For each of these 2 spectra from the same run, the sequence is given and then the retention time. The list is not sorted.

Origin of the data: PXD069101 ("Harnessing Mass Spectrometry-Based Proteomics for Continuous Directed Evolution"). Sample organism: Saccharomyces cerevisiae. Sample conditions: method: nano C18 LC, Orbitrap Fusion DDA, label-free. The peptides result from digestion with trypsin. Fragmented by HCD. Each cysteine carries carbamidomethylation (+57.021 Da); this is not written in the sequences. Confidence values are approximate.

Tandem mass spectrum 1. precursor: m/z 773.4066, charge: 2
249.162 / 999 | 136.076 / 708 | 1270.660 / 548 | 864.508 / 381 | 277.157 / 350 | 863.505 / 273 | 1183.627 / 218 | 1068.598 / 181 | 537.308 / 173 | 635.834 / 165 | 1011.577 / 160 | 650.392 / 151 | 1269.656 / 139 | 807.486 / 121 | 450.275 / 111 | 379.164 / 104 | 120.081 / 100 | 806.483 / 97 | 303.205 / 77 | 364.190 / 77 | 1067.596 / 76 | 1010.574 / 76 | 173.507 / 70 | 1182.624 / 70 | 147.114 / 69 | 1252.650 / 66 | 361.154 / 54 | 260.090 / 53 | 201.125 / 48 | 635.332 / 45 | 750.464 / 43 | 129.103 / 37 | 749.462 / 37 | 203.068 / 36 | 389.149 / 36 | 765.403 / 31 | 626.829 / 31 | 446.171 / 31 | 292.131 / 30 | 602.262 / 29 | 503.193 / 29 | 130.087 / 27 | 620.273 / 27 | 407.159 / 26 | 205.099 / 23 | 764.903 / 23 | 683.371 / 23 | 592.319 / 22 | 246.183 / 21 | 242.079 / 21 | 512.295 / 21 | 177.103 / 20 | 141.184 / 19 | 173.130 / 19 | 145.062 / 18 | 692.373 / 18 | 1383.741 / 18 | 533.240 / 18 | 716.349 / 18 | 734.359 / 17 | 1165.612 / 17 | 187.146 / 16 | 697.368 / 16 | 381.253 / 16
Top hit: YLSN[Deamidated]GFGGVLSFGVK, high
Matched peaks:
y1	147.114
y2	246.183
y3	303.205
y4	450.275
y5	537.308
y6	650.392
y7	749.462
y8	806.483
y9	863.505
y10	1010.574
y11	1067.596
y12	1182.624
y13	1269.656
y13^2+	635.332
b2	277.157
b3	364.190
y1-H2O	129.103
y1-NH3	130.087
a2	249.162
LS-CO internal	173.130
GF-CO internal	177.103
LS internal	201.125
SN[Deamidated] internal	203.068
GF internal	205.099
SN[Deamidated]G-H2O internal	242.079
SN[Deamidated]G internal	260.090
SFG internal	292.131
SN[Deamidated]GF internal	407.159
immonium F	120.081
immonium Y	136.076
RT (min): 27.1

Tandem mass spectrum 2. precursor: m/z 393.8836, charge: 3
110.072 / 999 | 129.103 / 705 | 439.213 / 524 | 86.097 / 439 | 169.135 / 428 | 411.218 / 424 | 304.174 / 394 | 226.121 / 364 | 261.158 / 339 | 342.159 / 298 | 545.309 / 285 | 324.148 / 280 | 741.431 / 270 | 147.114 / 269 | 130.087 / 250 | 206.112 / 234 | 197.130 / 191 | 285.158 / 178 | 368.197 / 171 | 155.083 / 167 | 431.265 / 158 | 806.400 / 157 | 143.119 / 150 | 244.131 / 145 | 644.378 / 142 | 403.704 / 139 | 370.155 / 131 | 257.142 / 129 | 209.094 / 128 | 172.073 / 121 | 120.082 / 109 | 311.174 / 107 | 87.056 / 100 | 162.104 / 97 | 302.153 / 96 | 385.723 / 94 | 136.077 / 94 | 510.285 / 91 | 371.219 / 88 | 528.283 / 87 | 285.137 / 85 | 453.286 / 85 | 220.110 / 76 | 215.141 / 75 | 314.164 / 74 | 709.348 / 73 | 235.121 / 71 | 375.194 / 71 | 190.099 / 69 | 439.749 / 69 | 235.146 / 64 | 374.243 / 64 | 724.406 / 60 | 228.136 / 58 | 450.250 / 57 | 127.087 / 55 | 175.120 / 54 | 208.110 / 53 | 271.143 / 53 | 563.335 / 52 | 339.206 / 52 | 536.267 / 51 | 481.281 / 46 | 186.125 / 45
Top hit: PGFHPVNGLNK, very high
Matched peaks:
y1	147.114
y2	261.158
y3	374.243
y4	431.265
y5	545.309
y6	644.378
y7	741.431
y7^2+	371.219
y8^2+	439.749
b2	155.083
b3	302.153
b4	439.213
b4^2+	220.110
b5	536.267
b7^2+	375.194
b8	806.400
b8^2+	403.704
y1-H2O	129.103
y1-NH3	130.087
y2-NH3	244.131
y5-NH3	528.283
y7-NH3	724.406
a2	127.087
a4	411.218
PV-CO internal	169.135
NG internal	172.073
PV internal	197.130
LN internal	228.136
HP internal	235.121
FH-CO internal	257.142
VNG internal	271.143
FH internal	285.137
NGL internal	285.158
PVN internal	311.174
GFH internal	342.159
PVNG internal	368.197
PVNGL internal	481.281
immonium L/I	86.097
immonium N	87.056
immonium H	110.072
immonium F	120.082
RT (min): 11.3